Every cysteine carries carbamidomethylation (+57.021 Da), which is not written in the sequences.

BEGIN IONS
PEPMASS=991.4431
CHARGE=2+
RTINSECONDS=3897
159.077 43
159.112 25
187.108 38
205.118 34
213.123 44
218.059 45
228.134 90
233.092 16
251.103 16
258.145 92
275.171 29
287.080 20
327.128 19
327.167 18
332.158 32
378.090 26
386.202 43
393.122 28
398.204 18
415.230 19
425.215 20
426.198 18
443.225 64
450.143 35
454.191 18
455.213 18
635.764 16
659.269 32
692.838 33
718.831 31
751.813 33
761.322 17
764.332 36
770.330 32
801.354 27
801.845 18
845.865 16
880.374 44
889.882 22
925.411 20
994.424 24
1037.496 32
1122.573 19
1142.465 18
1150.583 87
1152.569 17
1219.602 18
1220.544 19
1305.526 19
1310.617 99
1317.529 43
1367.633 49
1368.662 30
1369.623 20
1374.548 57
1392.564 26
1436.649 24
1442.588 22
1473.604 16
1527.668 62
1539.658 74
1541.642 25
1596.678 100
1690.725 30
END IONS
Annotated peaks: 205.118 -> y2, 455.213 -> y4, 1442.588 -> y12, 1539.658 -> y13, 770.330 -> y13++, 1596.678 -> y14, 159.077 -> b2, 258.145 -> b3, 386.202 -> b4, 443.225 -> b5, 1037.496 -> b10, 1150.583 -> b11, 1310.617 -> b12, 1367.633 -> b13, 1527.668 -> b14, 764.332 -> b14++, 1690.725 -> b15, 845.865 -> b15++, 187.108 -> y2-H2O, 761.322 -> y13-H2O++, 425.215 -> b5-H2O, 426.198 -> b5-NH3, 880.374 -> b16-H2O++, 415.230 -> a5, 218.059 -> int(CG), 228.134 -> int(VQ), 233.092 -> int(YS-H2O), 251.103 -> int(YS), 378.090 -> int(CGC)
Plausible peptides:
#1 SAVQGPPERDLCGCYSVS	high, 99%
PTMs: only the fixed ones
Elemental formula: C81H128N24O30S2
Mass error: +2.4 ppm
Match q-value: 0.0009
Measured neutral mass: 1980.872 Da
Specificity: one end was not made by the enzyme
Residues whose order the peaks leave open: S1-A2, P7-D10, V17-S18

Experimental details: The sample was digested using trypsin.